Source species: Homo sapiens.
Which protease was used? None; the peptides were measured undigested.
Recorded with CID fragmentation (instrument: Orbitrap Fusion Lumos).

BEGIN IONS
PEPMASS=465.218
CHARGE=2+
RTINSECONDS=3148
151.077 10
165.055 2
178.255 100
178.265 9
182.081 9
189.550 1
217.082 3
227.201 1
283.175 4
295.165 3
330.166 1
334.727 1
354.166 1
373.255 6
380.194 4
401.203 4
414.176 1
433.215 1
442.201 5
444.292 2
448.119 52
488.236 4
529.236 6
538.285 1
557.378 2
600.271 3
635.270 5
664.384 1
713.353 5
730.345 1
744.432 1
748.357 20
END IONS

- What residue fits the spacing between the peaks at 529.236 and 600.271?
  The gap equals 71.035 and corresponds to alanine (A), which has a residue mass of 71.037.

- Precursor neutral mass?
  928.421 Da = 2 × (m/z − 1.00728).

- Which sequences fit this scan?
  SEIASM[+15.9949]LY, probability 0.99

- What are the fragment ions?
  182.08 is y1 +Y | 295.17 is y2 +L | 442.20 is y3 +M[+15.9949] | 529.24 is y4 +S | 600.27 is y5 +A | 713.35 is y6 +I | 217.08 is b2 +SE | 330.17 is b3 +I | 401.20 is b4 +A | 488.24 is b5 +S | 635.27 is b6 +M[+15.9949] | 748.36 is b7 +L | 730.35 is b7-H2O

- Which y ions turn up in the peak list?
  y1, y2, y3, y4, y5 and y6.

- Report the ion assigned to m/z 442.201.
  The m/z 442.201 peak is y3, meaning the last 3 residues (MLY), charge 1+.

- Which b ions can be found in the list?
  b2, b3, b4, b5, b6 and b7.

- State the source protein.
  KN motif and ankyrin repeat domain-containing protein 2 (KANK2, Q63ZY3), residues 819 to 826.